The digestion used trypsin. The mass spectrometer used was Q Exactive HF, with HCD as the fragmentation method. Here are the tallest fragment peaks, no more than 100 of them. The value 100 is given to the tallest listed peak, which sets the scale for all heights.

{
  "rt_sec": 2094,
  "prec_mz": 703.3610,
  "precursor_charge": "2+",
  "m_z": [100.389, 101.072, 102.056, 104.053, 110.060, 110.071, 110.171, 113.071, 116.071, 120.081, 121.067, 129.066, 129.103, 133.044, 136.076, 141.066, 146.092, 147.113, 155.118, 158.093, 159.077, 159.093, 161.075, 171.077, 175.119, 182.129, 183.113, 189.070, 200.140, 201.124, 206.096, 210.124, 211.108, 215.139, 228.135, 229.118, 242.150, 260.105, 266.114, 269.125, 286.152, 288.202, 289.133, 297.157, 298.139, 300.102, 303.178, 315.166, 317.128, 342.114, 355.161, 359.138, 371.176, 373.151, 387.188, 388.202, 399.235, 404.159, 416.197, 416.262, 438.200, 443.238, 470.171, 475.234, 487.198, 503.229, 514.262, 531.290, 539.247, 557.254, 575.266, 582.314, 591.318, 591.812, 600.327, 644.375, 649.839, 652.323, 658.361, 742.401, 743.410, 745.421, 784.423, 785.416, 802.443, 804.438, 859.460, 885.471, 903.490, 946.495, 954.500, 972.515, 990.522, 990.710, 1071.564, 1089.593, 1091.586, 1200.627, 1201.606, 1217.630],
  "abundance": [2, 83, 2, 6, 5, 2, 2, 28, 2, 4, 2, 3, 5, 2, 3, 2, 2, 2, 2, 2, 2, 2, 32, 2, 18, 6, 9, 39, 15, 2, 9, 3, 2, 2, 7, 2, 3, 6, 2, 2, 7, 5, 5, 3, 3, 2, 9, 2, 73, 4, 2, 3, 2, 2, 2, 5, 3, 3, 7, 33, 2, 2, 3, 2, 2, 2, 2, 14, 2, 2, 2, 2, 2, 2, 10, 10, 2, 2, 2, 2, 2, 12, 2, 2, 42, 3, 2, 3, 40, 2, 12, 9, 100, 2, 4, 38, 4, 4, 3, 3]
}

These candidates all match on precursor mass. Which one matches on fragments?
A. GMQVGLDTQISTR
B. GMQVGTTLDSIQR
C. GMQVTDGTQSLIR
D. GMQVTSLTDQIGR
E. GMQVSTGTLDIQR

Final answer: E, GMQVSTGTLDIQR.

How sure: 0.99
Labelled peaks: 101.072 Q immonium, 104.053 M immonium, 141.066 int(TG-H2O), 158.093 y1-NH3, 159.077 int(TG), 161.075 a2, 175.119 y1, 189.070 b2, 200.140 int(QV-CO), 201.124 int(LD-CO), 215.139 int(TL), 228.135 int(QV), 229.118 int(LD), 242.150 int(IQ), 260.105 int(MQ), 286.152 y2-NH3, 289.133 a3, 297.157 int(QVS-H2O), 300.102 b3-NH3, 303.178 y2, 315.166 int(QVS), 317.128 b3, 387.188 int(GTLD), 388.202 a4, 399.235 y3-NH3, 416.197 b4, 416.262 y3, 475.234 a5, 503.229 b5, 514.262 y4-NH3, 531.290 y4, 600.327 y11-H2O++, 644.375 y5, 745.421 y6, 785.416 y7-NH3, 802.443 y7, 903.490 y8, 972.515 y9-H2O, 990.522 y9, 1089.593 y10, 1200.627 y11-NH3